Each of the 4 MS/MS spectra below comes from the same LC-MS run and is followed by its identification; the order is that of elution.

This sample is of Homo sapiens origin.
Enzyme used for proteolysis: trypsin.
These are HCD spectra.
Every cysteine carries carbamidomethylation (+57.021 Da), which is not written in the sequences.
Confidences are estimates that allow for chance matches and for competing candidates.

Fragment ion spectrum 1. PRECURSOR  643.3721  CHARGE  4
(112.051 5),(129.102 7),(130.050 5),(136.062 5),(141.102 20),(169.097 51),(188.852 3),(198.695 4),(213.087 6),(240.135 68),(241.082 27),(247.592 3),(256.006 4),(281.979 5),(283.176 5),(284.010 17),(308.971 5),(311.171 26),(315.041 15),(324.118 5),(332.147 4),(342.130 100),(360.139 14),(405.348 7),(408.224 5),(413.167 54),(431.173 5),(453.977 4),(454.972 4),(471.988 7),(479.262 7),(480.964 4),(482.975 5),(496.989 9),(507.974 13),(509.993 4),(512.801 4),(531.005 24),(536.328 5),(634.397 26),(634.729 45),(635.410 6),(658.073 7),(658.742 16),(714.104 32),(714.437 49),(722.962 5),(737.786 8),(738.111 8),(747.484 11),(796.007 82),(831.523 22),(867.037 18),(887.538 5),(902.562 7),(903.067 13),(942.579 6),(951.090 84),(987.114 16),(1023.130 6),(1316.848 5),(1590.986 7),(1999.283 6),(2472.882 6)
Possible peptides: {"[Acetyl]-SETAPAAPAAAPPAEKAPVKKKAAKK": "fairly confident, 90%"}
Bonds covered: 10 of 25
From protein: Histone H1.2 (H1-2, P16403)
Fragment ions:
129.10: y(1)-H2O
130.05: b(1)
141.10: internal AP-CO
169.10: internal AP
240.14: internal APA
241.08: b(2)-H2O
311.17: internal APAA
332.15: a(3)
342.13: b(3)-H2O
360.14: b(3)
408.22: internal PAAPA
413.17: b(4)-H2O
431.17: b(4)
479.26: internal PAAPAA
531.01: y(15)+++
634.40: y(19)+++
634.73: y(19)+++ 13C
658.07: y(20)+++
714.10: y(22)+++
714.44: y(22)+++ 13C
737.79: y(23)+++
747.48: y(14)++
796.01: y(15)++
831.52: y(16)++
867.04: y(17)++
902.56: y(18)++
903.07: y(18)++ 13C
942.58: y(19)-NH3++
951.09: y(19)++
1590.99: y(15)

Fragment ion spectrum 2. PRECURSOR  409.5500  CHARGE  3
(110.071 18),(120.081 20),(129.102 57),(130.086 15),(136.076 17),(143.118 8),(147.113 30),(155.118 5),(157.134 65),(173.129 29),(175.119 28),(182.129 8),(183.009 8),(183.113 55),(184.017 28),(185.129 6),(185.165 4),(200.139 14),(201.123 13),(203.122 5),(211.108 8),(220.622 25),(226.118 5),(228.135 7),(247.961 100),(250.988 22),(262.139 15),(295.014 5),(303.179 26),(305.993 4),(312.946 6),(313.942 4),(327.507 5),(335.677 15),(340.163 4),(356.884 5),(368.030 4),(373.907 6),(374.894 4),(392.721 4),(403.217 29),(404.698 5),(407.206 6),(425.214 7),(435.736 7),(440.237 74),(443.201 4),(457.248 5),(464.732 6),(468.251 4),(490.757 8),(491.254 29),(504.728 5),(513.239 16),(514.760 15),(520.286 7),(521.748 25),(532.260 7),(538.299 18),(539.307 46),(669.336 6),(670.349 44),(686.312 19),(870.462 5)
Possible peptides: {"QVQSLMVHQR as its M+1 isotope": "fairly confident, 85%"}
Bonds covered: 7 of 9
From protein: SWI/SNF-related matrix-associated actin-dependent regulator of chromatin subfamily E member 1 (SMARCE1, Q969G3)
Fragment ions:
110.07: H immonium
175.12: y(1)
200.14: a(2)
211.11: b(2)-NH3
220.62: y(3)++
228.14: b(2)
303.18: y(2)
335.68: y(5)++
403.22: precursor-H2O+++
425.21: b(4)-H2O
435.74: y(7)++
440.24: y(3)
490.76: y(8)-H2O++
491.25: y(8)-NH3++
538.30: b(5)-H2O
539.31: y(4)
669.34: b(6)-H2O
670.35: y(5)
870.46: y(7)

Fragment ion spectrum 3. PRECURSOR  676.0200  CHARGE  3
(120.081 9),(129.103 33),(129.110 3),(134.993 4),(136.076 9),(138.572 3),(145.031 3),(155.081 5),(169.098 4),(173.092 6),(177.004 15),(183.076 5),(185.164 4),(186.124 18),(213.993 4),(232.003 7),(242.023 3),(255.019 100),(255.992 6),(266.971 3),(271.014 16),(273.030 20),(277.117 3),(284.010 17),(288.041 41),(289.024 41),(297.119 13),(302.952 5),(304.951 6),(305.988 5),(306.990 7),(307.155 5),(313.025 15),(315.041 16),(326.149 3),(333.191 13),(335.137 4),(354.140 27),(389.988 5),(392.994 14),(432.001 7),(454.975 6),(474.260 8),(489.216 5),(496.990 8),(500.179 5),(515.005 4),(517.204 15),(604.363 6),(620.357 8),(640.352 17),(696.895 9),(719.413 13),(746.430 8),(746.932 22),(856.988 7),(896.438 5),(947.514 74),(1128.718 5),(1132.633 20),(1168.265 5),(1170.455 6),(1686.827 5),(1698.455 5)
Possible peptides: {"EANGYVLFGKPMVVQFAR": "fairly confident, 90%"}
Bonds covered: 7 of 17
From protein: RNA-binding region-containing protein 3 (RNPC3, Q96LT9)
Fragment ions:
120.08: F immonium
136.08: Y immonium
173.09: a(2)
183.08: b(2)-H2O
297.12: b(3)-H2O
333.19: internal FGK
335.14: internal NGY
354.14: b(4)-H2O
474.26: y(8)++
517.20: b(5)-H2O
620.36: y(5)
640.35: y(11)++
696.90: y(12)++
719.41: y(6)
746.43: y(13)++
947.51: y(8)
1132.63: y(10)

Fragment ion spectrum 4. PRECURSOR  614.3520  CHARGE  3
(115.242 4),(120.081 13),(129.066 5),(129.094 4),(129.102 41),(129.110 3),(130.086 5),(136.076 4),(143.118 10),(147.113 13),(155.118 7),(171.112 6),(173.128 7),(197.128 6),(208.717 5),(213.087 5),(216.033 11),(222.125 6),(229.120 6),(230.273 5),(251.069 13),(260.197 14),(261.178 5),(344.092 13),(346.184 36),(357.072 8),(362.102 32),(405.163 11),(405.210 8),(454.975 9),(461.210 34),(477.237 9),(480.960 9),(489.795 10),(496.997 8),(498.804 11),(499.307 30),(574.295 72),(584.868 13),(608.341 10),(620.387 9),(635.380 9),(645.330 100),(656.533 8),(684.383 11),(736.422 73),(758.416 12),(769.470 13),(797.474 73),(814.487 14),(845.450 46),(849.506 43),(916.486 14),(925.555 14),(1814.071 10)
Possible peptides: {"[Gln->pyro-Glu]-QLFGRVIKASIAIDNGR": "confident, 99%"}
Bonds covered: 9 of 16
From protein: Zinc finger CCHC-type and RNA-binding motif-containing protein 1 (ZCRB1, Q8TBF4)
Fragment ions:
120.08: F immonium
197.13: a(2)
229.12: internal ID
346.18: y(3)
461.21: y(4)
489.80: b(9)-H2O++
498.80: b(9)++
574.30: y(5)
645.33: y(6)
684.38: b(6)
758.42: y(7)
769.47: a(7)
797.47: b(7)
845.45: y(8)
916.49: y(9)
925.56: b(8)